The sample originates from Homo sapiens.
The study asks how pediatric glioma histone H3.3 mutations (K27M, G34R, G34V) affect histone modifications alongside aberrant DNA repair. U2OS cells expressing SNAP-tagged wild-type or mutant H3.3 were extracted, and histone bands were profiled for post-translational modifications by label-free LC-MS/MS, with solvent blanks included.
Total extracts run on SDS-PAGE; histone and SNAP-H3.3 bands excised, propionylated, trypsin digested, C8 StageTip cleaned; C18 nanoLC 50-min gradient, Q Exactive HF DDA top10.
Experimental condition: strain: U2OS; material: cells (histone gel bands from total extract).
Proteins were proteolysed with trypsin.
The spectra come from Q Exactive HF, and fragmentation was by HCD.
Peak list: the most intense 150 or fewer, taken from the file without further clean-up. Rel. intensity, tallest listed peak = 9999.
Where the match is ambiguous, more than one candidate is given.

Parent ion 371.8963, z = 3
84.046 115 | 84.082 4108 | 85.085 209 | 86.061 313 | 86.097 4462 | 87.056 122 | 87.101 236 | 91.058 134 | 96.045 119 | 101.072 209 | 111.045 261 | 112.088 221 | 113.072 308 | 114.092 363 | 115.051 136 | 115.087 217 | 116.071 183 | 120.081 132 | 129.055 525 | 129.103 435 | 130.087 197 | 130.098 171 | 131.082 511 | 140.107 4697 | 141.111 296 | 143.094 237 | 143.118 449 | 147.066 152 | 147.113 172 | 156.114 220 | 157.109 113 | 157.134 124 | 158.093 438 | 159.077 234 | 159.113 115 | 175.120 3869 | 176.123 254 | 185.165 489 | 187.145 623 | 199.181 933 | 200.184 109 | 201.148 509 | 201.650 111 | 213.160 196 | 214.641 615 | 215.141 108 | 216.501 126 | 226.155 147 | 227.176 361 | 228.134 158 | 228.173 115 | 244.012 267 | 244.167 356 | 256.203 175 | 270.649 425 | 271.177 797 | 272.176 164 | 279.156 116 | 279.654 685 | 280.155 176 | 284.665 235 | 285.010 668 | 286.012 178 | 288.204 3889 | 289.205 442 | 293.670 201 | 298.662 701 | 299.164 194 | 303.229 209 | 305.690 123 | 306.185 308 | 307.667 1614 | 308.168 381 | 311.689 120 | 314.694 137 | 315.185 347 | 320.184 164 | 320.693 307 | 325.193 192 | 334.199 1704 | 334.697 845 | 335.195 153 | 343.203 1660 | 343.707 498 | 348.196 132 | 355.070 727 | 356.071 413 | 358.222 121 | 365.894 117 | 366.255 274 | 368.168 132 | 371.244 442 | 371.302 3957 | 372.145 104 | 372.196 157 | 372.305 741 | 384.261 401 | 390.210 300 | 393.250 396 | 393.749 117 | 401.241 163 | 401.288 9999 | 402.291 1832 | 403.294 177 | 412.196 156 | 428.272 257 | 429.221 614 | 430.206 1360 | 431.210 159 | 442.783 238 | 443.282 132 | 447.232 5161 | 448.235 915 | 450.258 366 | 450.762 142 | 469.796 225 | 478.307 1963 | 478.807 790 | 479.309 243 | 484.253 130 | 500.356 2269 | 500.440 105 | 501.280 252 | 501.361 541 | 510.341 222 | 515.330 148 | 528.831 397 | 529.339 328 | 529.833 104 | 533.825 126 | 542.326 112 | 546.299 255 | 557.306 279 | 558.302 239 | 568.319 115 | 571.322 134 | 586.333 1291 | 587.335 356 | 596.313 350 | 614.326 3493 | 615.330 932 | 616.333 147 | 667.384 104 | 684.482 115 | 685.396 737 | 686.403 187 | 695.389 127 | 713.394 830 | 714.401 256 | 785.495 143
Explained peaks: {"175.12": "y1 +R", "288.20": "y2 +I", "401.29": "y3 +L", "201.15": "y3++", "500.36": "y4 +V", "684.48": "y5 +K(+56.03)", "478.31": "y7++ +RD", "528.83": "y8++ +T", "159.08": "b2 +GT", "158.09": "b3++ +R", "430.21": "b4 +D", "614.33": "b5 +K(+56.03)", "307.67": "b5++", "713.39": "b6 +V", "157.11": "y1-H2O", "271.18": "y2-NH3", "384.26": "y3-NH3", "469.80": "y7-NH3++", "412.20": "b4-H2O", "596.31": "b5-H2O", "298.66": "b5-H2O++", "695.39": "b6-H2O", "348.20": "b6-H2O++", "131.08": "a2", "586.33": "a5", "685.40": "a6", "365.89": "prec-H2O+++", "185.17": "int VL-CO", "199.18": "int LI-CO", "213.16": "int VL", "227.18": "int LI", "557.31": "int TRDK(+56.03)", "86.10": "imm. L/I", "112.09": "imm. R-NH3", "87.10": "imm. L/I 13C", "176.12": "y1 13C", "200.18": "int LI-CO 13C", "201.65": "y3++ 13C", "289.21": "y2 13C", "299.16": "b5-H2O++ 13C", "308.17": "b5++ 13C", "402.29": "y3 13C", "403.29": "y3 13C2", "431.21": "b4 13C", "478.81": "y7++ 13C", "479.31": "y7++ 13C2", "501.36": "y4 13C", "587.34": "a5 13C", "615.33": "b5 13C", "616.33": "b5 13C2", "686.40": "a6 13C", "714.40": "b6 13C"}
Call: GTRDK(+56.03)VLIR [90%]
Formula: C48H88N16O14; Theoretical neutral mass: 1112.6666 Da; Bonds covered: 8 of 8; Stretches of unproven order: none